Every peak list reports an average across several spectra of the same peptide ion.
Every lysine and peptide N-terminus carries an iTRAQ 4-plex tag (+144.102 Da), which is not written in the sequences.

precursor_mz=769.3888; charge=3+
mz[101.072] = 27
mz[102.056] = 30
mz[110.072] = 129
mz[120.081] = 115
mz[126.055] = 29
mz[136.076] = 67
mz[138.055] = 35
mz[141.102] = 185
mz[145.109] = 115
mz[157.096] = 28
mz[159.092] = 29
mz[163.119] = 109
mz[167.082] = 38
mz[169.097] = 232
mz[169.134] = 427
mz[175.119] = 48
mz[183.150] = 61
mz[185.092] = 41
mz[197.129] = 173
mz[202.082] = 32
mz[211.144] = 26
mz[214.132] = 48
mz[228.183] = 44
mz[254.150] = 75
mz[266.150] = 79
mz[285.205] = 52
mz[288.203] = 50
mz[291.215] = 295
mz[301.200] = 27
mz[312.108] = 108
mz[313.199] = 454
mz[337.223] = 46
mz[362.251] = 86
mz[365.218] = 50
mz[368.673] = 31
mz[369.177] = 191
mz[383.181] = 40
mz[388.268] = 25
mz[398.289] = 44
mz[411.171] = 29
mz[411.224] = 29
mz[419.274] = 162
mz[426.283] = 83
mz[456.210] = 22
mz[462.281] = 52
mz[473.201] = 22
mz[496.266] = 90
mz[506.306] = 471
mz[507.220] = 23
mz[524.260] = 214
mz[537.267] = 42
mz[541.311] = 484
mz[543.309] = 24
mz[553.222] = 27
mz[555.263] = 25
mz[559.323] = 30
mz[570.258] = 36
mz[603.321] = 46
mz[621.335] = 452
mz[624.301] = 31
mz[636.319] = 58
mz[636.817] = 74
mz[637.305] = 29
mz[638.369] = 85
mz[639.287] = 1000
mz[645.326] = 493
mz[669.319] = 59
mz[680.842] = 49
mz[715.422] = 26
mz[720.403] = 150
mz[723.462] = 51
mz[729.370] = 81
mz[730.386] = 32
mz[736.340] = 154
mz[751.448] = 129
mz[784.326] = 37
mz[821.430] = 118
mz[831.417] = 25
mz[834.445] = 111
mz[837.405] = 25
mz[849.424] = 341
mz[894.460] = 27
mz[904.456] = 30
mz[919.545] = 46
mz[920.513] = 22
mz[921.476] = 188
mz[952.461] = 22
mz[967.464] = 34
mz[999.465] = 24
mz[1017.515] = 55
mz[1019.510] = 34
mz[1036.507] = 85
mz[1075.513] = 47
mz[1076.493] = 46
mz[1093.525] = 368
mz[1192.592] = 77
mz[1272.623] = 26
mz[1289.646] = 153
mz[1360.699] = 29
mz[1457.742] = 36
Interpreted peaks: 639.29 b4+, 645.33 y12++, 541.31 b4-H3PO4+, 506.31 y4+, 313.20 b2-H3PO4+, 621.34 y5+, 169.13 internal PV-CO, 1093.53 y10+, 849.42 b6+, 291.22 y1+, 169.10 internal PA, 524.26 b3+, 369.18 internal PVGD, 921.48 y8+, 141.10 internal PA-CO, 197.13 internal PV, 419.27 y3+, 736.34 b5+, 1289.65 y12+, 720.40 y6+, 751.45 b6-H3PO4+, 821.43 a6+, 145.11 intact tag, 834.45 y7+, 312.11 b1+, 496.27 a3+, 362.25 y2+, 1036.51 y9+, 638.37 b5-H3PO4+, 426.28 b3-H3PO4+, 729.37 y14++, 266.15 internal PAP, 1192.59 y11+, 254.15 internal PVG, 636.82 y12-NH3++, 183.15 internal PI-CO, 636.32 y12-H2O++, 1017.52 b8+, 365.22 internal PAPV, 680.84 y13++, 1075.51 y10-H2O+, 603.32 y5-H2O+, 1076.49 y10-NH3+, 919.55 b8-H3PO4+, 537.27 internal PAPVGD, 383.18 a2+, 570.26 internal PVGDSN, 1457.74 y14+, 202.08 internal SN, 904.46 y8-NH3+, 157.10 internal VG, 211.14 internal PI, 1272.62 y12-NH3+, 831.42 b6-H2O+, 456.21 internal PVGDS
Likeliest peptide: S(ph)VIDPIPAPVGDSNVDSGAK - firm
Explained intensity: 83%; Species: Mus musculus

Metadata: The sample originates from Mus musculus. Method used for fragmentation: HCD.